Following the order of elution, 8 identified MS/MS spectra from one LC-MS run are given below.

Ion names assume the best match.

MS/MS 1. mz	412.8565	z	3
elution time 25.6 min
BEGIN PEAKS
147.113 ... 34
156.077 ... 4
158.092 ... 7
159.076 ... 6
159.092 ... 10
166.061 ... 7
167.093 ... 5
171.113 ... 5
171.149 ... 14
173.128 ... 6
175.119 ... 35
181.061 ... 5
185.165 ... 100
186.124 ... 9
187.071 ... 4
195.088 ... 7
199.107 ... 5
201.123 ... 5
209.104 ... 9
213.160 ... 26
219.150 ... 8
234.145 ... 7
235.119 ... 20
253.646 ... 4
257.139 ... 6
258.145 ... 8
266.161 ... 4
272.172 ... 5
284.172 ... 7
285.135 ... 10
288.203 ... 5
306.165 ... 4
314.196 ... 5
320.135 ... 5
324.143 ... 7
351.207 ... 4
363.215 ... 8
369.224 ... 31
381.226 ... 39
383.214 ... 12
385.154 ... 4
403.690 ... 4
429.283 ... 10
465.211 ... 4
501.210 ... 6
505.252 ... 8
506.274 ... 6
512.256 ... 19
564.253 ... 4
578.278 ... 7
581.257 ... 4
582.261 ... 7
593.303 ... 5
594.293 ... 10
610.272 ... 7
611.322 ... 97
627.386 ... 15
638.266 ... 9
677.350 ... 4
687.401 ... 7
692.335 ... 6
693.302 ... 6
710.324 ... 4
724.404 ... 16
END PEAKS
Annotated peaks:
- 147.113: y1
- 159.092: immonium W
- 257.139: a2
- 258.145: y2-H2O
- 285.135: b2
- 501.210: b4
- 582.261: y4-NH3
- 610.272: a5
- 638.266: b5
Best hit: HFSEHHWEK [90%]

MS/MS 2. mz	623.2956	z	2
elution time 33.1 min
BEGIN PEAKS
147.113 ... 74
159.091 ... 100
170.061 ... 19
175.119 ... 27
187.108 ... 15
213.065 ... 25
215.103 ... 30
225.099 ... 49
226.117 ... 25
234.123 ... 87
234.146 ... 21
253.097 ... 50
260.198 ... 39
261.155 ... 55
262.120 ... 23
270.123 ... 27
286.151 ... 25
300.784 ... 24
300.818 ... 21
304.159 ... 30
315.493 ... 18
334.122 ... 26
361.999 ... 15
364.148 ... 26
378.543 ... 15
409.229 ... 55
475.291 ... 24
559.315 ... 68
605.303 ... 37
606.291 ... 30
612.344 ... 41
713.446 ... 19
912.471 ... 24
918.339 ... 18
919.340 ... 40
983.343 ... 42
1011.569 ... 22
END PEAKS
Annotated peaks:
- 147.113: y1
- 159.091: immonium W
- 260.198: y2
- 270.123: b2-CH4SO
- 334.122: b2
- 475.291: y4
- 612.344: y5
- 912.471: y7
Best hit: WM[Oxidation]YHHSQLK [99%]

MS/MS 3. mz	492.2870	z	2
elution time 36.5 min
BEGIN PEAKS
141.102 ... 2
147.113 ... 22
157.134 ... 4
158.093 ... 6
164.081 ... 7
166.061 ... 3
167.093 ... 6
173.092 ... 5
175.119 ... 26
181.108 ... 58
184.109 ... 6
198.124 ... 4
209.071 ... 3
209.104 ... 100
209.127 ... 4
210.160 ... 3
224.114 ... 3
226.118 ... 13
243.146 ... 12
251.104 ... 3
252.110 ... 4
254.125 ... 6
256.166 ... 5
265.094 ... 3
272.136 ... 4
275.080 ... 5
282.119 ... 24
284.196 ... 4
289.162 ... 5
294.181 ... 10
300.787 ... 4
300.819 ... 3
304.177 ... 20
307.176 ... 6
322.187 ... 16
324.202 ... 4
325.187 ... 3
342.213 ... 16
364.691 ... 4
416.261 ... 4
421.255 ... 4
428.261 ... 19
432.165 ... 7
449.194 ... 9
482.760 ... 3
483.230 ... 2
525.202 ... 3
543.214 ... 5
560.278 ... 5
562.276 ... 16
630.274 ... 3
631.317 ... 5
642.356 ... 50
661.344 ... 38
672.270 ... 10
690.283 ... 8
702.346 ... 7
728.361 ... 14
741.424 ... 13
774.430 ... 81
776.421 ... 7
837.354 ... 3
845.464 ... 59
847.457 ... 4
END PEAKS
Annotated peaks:
- 158.093: y1-NH3
- 175.119: y1
- 226.118: b2-NH3
- 243.146: b2
- 324.202: b3-H2O
- 325.187: b3-NH3
- 342.213: b3
- 416.261: y3
- 421.255: b4-H2O
- 642.356: y5
- 741.424: y6
Best hit: NKVPELQR [95%]

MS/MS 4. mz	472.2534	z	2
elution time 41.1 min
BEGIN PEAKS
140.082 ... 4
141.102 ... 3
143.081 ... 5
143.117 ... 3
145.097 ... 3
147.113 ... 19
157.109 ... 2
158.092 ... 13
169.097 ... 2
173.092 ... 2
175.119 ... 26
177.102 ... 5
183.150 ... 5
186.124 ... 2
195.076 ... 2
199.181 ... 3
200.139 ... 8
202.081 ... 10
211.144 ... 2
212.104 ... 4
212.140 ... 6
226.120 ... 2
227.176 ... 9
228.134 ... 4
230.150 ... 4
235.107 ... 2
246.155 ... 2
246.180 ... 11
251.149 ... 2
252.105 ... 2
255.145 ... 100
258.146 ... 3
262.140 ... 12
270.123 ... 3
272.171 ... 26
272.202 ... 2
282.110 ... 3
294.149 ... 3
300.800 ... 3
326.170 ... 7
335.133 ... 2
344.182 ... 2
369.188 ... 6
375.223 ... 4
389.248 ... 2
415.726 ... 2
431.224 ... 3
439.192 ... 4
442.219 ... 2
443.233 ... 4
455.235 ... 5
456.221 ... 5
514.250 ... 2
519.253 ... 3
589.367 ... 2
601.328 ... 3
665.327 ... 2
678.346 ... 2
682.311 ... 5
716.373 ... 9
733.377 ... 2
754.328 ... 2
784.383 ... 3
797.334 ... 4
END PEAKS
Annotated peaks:
- 147.113: y1
- 177.102: a2
- 246.180: y2
- 375.223: y3
- 455.235: b4
Best hit: GFLHNEVK [90%]

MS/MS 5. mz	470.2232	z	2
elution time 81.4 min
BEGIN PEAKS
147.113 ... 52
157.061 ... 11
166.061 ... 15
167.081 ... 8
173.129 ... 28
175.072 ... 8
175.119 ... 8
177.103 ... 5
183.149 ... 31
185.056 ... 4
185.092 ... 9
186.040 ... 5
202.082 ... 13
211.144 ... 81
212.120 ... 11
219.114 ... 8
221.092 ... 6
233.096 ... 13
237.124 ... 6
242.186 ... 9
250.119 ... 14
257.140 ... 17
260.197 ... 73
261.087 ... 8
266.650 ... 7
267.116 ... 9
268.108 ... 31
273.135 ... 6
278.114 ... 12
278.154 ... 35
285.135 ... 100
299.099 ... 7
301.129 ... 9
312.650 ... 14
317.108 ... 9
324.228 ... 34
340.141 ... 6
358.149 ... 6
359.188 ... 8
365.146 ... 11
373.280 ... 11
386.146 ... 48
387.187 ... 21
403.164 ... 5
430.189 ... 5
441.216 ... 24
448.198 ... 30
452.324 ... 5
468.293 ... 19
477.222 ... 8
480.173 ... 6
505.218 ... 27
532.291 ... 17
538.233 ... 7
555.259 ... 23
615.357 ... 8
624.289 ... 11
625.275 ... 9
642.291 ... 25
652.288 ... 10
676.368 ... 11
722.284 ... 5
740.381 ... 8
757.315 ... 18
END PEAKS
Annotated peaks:
- 175.119: y1
- 233.096: a2
- 261.087: b2
- 266.650: y4++
- 468.293: y4-CH4SO
- 505.218: b4
- 532.291: y4
- 615.357: y5-CH4SO
Best hit: EMFPLM[Oxidation]R [90%]

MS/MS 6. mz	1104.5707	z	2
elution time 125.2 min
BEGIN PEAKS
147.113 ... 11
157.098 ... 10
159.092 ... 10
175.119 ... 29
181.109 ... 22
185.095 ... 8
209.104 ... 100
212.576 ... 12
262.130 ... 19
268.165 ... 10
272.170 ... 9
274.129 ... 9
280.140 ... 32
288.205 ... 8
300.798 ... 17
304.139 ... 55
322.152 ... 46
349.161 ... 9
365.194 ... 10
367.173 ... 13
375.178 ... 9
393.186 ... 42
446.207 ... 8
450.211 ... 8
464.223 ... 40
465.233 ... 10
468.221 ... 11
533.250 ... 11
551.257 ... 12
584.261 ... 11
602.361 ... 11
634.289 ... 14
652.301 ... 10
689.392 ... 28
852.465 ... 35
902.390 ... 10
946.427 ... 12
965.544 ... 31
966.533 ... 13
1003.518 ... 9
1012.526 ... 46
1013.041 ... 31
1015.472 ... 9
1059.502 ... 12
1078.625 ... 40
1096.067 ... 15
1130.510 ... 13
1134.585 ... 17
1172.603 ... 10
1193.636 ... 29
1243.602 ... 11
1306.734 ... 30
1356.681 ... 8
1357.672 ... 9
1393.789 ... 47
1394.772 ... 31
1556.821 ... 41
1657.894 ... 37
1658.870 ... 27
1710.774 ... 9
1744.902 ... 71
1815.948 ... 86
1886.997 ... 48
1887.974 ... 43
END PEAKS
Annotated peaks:
- 157.098: a2
- 175.119: y1
- 181.109: internal-HA-CO
- 185.095: b2
- 209.104: internal-HA
- 280.140: internal-HAA
- 288.205: y2
- 304.139: b3-H2O
- 322.152: b3
- 365.194: a4
- 367.173: internal-HAAS
- 375.178: b4-H2O
- 393.186: b4
- 446.207: b5-H2O
- 464.223: b5
- 465.233: internal-TYSL
- 533.250: b6-H2O
- 551.257: b6
- 602.361: y6
- 634.289: b7-H2O
- 652.301: b7
- 689.392: y7
- 852.465: y8
- 902.390: b9
- 965.544: y9
- 1003.518: y19-H2O++
- 1012.526: y19++
- 1015.472: b10
- 1078.625: y10
- 1096.067: p-NH3++
- 1130.510: b11
- 1193.636: y11
- 1243.602: b12
- 1306.734: y12
- 1356.681: b13
- 1393.789: y13
- 1556.821: y14
- 1657.894: y15
- 1744.902: y16
- 1815.948: y17
- 1886.997: y18
Best hit: SPHAASTYSLDILYSGSGILR [99%]

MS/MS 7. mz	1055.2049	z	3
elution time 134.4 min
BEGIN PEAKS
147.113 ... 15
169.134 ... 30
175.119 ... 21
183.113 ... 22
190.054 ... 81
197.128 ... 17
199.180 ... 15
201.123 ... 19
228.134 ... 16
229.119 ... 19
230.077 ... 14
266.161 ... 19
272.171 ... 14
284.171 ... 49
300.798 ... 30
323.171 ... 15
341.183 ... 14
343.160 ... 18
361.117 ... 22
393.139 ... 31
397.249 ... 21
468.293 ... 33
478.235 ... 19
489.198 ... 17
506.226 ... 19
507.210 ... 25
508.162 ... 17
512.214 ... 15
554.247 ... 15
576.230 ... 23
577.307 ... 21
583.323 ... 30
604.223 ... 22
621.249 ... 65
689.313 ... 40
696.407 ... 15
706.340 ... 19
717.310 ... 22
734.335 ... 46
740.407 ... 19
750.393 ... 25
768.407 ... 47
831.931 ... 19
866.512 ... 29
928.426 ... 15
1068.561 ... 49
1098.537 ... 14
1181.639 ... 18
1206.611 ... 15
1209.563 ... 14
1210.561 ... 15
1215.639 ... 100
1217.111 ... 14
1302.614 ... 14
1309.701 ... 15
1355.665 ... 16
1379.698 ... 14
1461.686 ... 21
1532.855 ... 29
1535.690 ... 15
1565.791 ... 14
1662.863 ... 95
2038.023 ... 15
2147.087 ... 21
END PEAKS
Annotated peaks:
- 147.113: y1
- 201.123: a2
- 229.119: b2
- 266.161: y2-H2O
- 284.171: y2
- 343.160: internal-DNI
- 393.139: internal-YDN
- 489.198: b4-H2O
- 506.226: internal-YDNI
- 507.210: b4
- 508.162: internal-DYDN
- 583.323: y5
- 604.223: b5-NH3
- 621.249: b5
- 706.340: a6
- 717.310: b6-NH3
- 734.335: b6
- 831.931: y16++
- 928.426: y8
- 1098.537: y10
- 1206.611: y23-H2O++
- 1215.639: y23++
- 1355.665: y13
- 1565.791: y15
- 1662.863: y16
Best hit: LDYDNIPTVVFSHPPIGTVGLTEDEAVHK [90%]

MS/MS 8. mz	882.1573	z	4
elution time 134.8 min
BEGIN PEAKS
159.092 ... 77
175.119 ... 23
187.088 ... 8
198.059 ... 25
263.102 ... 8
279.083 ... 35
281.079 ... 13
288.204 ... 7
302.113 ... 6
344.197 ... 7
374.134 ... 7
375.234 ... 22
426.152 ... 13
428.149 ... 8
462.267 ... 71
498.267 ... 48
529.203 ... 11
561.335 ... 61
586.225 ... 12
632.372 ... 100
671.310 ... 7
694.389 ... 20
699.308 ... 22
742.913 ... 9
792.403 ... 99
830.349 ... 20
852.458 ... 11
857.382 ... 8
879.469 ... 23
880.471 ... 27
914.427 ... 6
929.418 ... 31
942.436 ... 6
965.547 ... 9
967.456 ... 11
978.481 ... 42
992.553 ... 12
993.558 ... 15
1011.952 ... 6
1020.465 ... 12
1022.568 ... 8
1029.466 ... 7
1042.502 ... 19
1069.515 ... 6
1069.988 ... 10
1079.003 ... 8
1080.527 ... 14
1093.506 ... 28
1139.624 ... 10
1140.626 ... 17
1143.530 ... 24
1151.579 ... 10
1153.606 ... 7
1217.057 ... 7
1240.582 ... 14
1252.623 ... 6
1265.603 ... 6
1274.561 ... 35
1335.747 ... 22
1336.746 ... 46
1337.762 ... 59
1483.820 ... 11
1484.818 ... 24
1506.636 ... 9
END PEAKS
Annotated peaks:
- 159.092: immonium W
- 175.119: y1
- 263.102: b2
- 288.204: y2
- 302.113: internal-DW
- 374.134: b3-H2O
- 375.234: y3
- 462.267: y4
- 529.203: b4
- 561.335: y5
- 586.225: b5
- 632.372: y6
- 671.310: a6
- 699.308: b6
- 792.403: y7
- 830.349: b7
- 857.382: b15++
- 929.418: b8
- 942.436: b17++
- 978.481: y8
- 1020.465: b19-H2O++
- 1029.466: b19++
- 1042.502: b9
- 1069.988: b20-H2O++
- 1079.003: b20++
- 1093.506: y9
- 1217.057: b22++
- 1240.582: y10
- 1274.561: b23++
Best hit: FDEHGIMVLGC[Carbamidomethyl]GPYHIGSSVEFDWC[Carbamidomethyl]AVSSIR [99%]
Probable second peptide in the scan: M[Oxidation]MFPVFLGQPVPPER (2+, m/z 880.95): b2 279.083, b3 426.152, y4 498.267, y6 694.389, y8 879.469, y9 992.553, y10 1139.624, y12 1335.747

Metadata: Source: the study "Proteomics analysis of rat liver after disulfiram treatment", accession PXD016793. This one is from Rattus norvegicus. Recorded for this sample: strain: Sprague-Dawley; material: liver; treatment: disulfiram; dose: 100 mg/kg body weight; medium: standard diet; time: 12 weeks. Digestion was done with trypsin. Peptides were fragmented with HCD and the spectra were recorded on Q Exactive.